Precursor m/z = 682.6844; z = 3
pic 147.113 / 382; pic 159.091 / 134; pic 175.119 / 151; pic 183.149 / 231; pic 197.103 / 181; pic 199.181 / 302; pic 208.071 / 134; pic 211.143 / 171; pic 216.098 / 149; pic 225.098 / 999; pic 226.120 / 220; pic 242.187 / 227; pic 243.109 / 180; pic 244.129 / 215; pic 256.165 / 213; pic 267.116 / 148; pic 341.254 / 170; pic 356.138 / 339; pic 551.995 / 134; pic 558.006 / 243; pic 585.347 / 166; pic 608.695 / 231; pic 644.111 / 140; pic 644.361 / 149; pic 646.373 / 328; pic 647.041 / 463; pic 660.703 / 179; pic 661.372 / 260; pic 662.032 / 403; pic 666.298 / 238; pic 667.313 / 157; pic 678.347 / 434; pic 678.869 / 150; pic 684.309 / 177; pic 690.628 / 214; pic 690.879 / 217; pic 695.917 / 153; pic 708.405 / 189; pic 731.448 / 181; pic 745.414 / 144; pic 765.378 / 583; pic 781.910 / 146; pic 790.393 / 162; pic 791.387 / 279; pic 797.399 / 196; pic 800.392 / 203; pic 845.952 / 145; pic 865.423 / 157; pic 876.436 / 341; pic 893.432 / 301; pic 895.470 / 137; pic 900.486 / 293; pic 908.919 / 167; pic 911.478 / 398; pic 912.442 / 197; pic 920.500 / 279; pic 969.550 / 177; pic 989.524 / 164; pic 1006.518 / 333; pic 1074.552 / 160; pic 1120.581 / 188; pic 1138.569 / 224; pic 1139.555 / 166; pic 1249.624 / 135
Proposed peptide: SHMQSIIDKLQSPESFAK
Match probability: 0.99
Other possibilities: n/a
Elemental formula: C89H144N24O29S
Monoisotopic mass: 2045.0252 Da
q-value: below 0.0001
Neutral mass: 2045.031 Da
Identified fragments: 147.113 (y1), 197.103 (a2), 225.098 (b2), 356.138 (b3), 666.298 (b6-H2O), 678.347 (y6), 684.309 (b6), 765.378 (y7), 797.399 (b7), 845.952 (y15++), 893.432 (y8), 911.478 (y16++), 1006.518 (y9), 1249.624 (y11)

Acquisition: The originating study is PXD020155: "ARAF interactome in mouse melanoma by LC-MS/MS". Origin (species): Mus musculus. Sample conditions: strain: NRAS-mutated mouse melanoma cells; material: cultured melanoma cells; medium: HAM F-12 with 10% fetal bovine serum; extract: anti-ARAF immunoprecipitation, on-bead tryptic digest. Digested with trypsin. Data were collected with HCD fragmentation on Q Exactive HF-X.